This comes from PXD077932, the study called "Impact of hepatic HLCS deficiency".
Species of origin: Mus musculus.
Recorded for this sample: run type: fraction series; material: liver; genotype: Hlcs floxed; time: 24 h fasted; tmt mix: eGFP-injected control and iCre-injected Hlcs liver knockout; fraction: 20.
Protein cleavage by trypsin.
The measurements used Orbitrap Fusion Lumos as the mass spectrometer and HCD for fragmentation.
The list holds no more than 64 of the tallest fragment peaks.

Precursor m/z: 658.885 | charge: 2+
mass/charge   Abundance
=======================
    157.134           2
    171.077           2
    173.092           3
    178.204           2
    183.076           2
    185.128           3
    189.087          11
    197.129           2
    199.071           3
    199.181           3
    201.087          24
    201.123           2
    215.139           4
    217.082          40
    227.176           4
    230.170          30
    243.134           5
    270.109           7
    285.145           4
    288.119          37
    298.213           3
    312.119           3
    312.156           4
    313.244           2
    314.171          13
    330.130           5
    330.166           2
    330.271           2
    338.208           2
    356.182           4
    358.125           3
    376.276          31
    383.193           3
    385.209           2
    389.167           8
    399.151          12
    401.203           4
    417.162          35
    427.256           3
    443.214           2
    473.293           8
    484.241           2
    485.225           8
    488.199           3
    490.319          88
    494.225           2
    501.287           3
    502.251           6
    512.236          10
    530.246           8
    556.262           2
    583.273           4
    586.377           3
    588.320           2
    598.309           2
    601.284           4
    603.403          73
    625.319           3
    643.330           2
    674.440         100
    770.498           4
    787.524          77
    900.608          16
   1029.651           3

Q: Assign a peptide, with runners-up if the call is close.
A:
1) SEAEILAINK(tmt) (secure, 99%)

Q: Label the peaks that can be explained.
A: 376.276: y1, 490.319: y2, 603.403: y3, 674.440: y4, 787.524: y5, 900.608: y6, 1029.651: y7, 217.082: b2, 288.119: b3, 417.162: b4, 530.246: b5, 643.330: b6, 473.293: y2-NH3, 586.377: y3-NH3, 770.498: y5-NH3, 199.071: b2-H2O, 270.109: b3-H2O, 399.151: b4-H2O, 512.236: b5-H2O, 625.319: b6-H2O, 189.087: a2, 389.167: a4, 502.251: a5, 157.134: int LA-CO, 173.092: int EA-CO, 183.076: int EA-H2O, 185.128: int LA, 199.181: int IL-CO, 201.087: int EA, 215.139: int EI-CO, 227.176: int IL, 243.134: int EI, 298.213: int ILA, 312.119: int EAE-H2O, 314.171: int AEI, 330.130: int EAE, 427.256: int AEIL, 443.214: int EAEI, 230.170: tag ion

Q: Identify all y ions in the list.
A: y1, y2, y3, y4, y5, y6 and y7.

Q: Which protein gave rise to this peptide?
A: Acylcarnitine hydrolase (Ces2c, Q91WG0), residues 298 to 307 (shared; other genes: 1).

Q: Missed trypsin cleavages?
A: No, none.

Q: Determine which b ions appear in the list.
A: b2, b3, b4, b5 and b6.